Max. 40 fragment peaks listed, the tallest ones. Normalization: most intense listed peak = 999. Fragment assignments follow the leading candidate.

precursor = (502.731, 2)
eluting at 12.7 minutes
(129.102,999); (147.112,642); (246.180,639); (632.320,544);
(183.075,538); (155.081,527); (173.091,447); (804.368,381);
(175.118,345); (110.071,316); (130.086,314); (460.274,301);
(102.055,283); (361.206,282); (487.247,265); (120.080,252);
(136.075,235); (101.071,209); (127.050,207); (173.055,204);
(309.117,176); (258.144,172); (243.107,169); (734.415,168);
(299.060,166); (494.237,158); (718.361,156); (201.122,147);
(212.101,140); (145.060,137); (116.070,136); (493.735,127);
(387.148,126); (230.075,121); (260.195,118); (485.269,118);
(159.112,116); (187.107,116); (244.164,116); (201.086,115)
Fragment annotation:
147.112,y1 +K
246.180,y2 +V
361.206,y3 +D
460.274,y4 +V
632.320,y6 +GD
804.368,y8 +GD
201.086,b2 +EA
129.102,y1-H2O
130.086,y1-NH3
183.075,b2-H2O
102.055,a1
173.091,a2
145.060,internal GD-CO
173.055,internal GD
230.075,internal GDG
387.148,internal DGDV
Peptide: EAGDGDVDVK
Conf.: 0.99
Chemical formula: C40H65N11O19; Intensity explained: 57%; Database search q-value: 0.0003

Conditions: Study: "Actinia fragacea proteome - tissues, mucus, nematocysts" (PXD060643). Taxon: Actinia fragacea. Conditions of this sample: extract: SDT buffer protein extract, trypsin digest. The peptides result from digestion with trypsin. Instrument = Q Exactive HF.